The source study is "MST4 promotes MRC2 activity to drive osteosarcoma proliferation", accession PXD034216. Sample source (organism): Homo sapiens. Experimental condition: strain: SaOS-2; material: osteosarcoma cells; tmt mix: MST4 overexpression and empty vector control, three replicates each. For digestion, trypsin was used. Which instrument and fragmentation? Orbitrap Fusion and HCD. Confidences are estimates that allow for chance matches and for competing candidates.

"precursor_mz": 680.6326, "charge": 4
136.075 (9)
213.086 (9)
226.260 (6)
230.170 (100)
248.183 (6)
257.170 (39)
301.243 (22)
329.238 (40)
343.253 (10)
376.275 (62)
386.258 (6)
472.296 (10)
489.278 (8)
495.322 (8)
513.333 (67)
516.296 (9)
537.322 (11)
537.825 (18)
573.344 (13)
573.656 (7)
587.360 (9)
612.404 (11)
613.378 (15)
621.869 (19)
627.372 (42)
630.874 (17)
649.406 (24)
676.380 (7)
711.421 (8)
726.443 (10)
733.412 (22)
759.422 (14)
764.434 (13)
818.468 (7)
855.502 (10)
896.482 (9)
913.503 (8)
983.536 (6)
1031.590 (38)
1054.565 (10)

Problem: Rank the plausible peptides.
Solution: {"(+229.16)-IETWHK(+229.16)PDLGTQENVHK(+229.16)": "firm"}

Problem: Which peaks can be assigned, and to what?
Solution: internal-PD (213.086), whole tag (230.170), y2++ (257.170), b1+ (343.253), y1+ (376.275), b2+ (472.296), b8+++ (489.278), y2-H2O+ (495.322), y2+ (513.333), b3+ (573.344), y3+ (612.404), b6++ (627.372), p-NH3++++ (676.380), y4+ (726.443), b8++ (733.412), b4+ (759.422), b10++ (818.468), b5+ (896.482), y6+ (983.536), b14++ (1054.565)

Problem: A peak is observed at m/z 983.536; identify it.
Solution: The m/z 983.536 peak is y6+, meaning the last 6 residues (QENVHK), charge 1+.

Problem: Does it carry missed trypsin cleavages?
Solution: None.

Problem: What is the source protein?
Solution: Phosphatidylinositol transfer protein alpha isoform (PITPNA, Q00169), residues 111 to 127.

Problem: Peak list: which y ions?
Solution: y1, y2, y3, y4 and y6.